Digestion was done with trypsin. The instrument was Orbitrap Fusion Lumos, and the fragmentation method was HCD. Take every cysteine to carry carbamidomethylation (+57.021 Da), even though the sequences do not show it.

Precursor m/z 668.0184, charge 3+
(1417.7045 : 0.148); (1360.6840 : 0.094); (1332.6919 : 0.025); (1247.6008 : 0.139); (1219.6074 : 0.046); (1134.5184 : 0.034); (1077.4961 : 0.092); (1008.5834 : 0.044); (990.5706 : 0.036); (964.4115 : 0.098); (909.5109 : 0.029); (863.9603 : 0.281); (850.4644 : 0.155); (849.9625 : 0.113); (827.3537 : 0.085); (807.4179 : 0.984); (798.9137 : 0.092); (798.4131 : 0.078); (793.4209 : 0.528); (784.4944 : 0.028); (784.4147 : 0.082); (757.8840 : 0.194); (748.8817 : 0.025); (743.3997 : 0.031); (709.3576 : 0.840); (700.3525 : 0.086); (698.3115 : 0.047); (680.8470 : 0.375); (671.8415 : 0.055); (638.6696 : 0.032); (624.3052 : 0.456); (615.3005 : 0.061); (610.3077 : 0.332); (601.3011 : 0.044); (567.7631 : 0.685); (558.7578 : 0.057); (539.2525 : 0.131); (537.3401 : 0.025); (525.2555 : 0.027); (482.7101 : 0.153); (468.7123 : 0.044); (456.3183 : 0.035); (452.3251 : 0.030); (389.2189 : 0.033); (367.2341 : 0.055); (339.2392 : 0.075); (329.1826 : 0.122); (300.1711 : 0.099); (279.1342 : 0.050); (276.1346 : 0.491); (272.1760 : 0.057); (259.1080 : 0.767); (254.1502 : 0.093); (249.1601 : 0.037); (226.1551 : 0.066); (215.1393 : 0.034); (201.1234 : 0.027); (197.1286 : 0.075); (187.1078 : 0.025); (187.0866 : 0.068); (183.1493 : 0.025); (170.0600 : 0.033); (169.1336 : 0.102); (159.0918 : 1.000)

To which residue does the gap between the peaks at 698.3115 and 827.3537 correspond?
Delta = 129.0422; match: glutamate (E) (residue mass 129.0426).

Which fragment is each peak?
  159.0918 W immonium
  169.1336 int. PV-28
  197.1286 int. PV
  254.1502 int. GPV
  272.1760 int. IW-28
  276.1346 y2
  300.1711 int. IW
  367.2341 int. LGPV
  389.2189 y3
  482.7101 b8^2
  539.2525 b9^2
  558.7578 b10-18^2
  567.7631 b10^2
  615.3005 b11-18^2
  624.3052 b11^2
  671.8415 b12-18^2
  680.8470 b12^2
  698.3115 b6
  700.3525 b13-18^2
  709.3576 b13^2
  748.8817 b14-18^2
  757.8840 b14^2
  798.4131 b15-18^2
  798.9137 b15-18^2 M+1
  807.4179 b15^2
  827.3537 b7
  863.9603 b16^2
  964.4115 b8
  1077.4961 b9
  1134.5184 b10
  1219.6074 a11
  1247.6008 b11
  1332.6919 a12
  1360.6840 b12
  1417.7045 b13

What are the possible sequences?
1. ERGPEEEHLGILGPVIWA (prob. 0.99)

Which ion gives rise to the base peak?
m/z 159.0918 corresponds to W immonium, i.e. the immonium ion of tryptophan.

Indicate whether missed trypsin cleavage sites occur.
Yes; the enzyme missed 1, after R2.